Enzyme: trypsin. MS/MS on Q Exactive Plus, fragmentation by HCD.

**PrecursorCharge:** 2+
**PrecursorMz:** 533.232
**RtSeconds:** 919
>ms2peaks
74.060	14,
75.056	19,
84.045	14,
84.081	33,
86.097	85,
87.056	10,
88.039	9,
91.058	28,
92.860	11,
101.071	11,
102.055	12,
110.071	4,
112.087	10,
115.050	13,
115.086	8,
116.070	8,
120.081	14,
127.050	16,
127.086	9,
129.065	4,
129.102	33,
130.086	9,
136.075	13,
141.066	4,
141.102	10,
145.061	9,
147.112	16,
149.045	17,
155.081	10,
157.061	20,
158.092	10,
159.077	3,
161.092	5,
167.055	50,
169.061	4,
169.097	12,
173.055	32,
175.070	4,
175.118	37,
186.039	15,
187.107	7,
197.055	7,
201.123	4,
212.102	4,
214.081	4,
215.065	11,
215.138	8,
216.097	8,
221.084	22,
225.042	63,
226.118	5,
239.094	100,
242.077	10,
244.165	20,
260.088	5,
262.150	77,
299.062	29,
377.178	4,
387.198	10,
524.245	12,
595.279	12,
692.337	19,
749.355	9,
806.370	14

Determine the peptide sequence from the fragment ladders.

Precursor at m/z 533.232 and 2+, hence neutral mass 1064.449 Da.

For the y series, read from the C-terminus and start from water plus a proton (19.018):
y1 175.118: +156.100 = R
y2 262.150: +87.032 = S
y3 377.178: +115.028 = D
y4 524.245: +147.067 = F
y5 595.279: +71.034 = A
y6 692.337: +97.058 = P
y7 749.355: +57.018 = G
y8 806.370: +57.015 = G
Taking the last y ion from MH+ leaves 259.09 = perhaps C(+57.02) + V, or M + Q (order unknown)

b-ion ladder, read starting at the N-terminus, from a single proton (1.007):
b2 173.055: +172.048 = perhaps D + G (order unknown)
b3 260.088: +87.033 = S

Sequence with mass gaps: [172.048]SGGPAFDSR.

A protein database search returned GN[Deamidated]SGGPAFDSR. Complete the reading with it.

Gap 172.048 -> GN[Deamidated] (172.048)
The whole peptide comes to 1064.452 Da, against 1064.449 measured.

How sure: confident
Marked peaks: 175.12 y1, 262.15 y2, 377.18 y3, 524.25 y4, 595.28 y5, 692.34 y6, 749.36 y7, 806.37 y8, 173.06 b2, 260.09 b3, 158.09 y1-NH3, 242.08 b3-H2O, 145.06 a2, 212.10 internal-GGP, 226.12 internal-GPA, 88.04 immonium D, 112.09 immonium R-NH3, 120.08 immonium F